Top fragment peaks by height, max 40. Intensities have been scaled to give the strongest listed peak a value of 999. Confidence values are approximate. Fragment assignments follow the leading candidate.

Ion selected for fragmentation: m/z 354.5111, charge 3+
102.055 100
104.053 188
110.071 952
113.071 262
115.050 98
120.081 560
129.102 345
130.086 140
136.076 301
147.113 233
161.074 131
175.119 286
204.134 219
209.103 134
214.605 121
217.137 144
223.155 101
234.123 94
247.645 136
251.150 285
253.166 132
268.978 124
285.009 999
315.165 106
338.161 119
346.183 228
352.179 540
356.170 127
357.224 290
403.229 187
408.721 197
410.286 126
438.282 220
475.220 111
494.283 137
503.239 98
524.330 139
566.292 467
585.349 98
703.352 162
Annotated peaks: y1 (147.113) | y2 (204.134) | y4 (403.229) | y5 (566.292) | y6 (703.352) | y6++ (352.179) | y7++ (408.721) | b2 (115.050) | y1-H2O (129.102) | y1-NH3 (130.086) | y3-NH3 (315.165) | internal LH-CO (223.155) | internal LH (251.150) | M immonium (104.053) | H immonium (110.071) | Y immonium (136.076)
Candidates:
1. GGMLHYAQGK (prob. 99%)
Modifications: none
Chemical formula: C46H72N14O13S
Monoisotopic mass: 1060.5124 Da
Error: -0.9 ppm
Share of listed intensity explained: 48%
Bond coverage: 7 of 9
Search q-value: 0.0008
Order taken from the database: A7-Q8

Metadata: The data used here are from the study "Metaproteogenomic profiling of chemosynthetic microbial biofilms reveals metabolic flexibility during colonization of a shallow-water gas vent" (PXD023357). Experimental condition: organism: microbial mat metagenome (Epsilon- and Gammaproteobacteria); material: filamentous microbial biofilm; setting: shallow-water marine gas vent, about 3 m depth; extract: total protein, Laemmli buffer and urea, in-gel trypsin digest; method: label-free nanoLC-MS/MS, C18, Q Exactive HF, data-dependent acquisition. Cleavage enzyme: trypsin.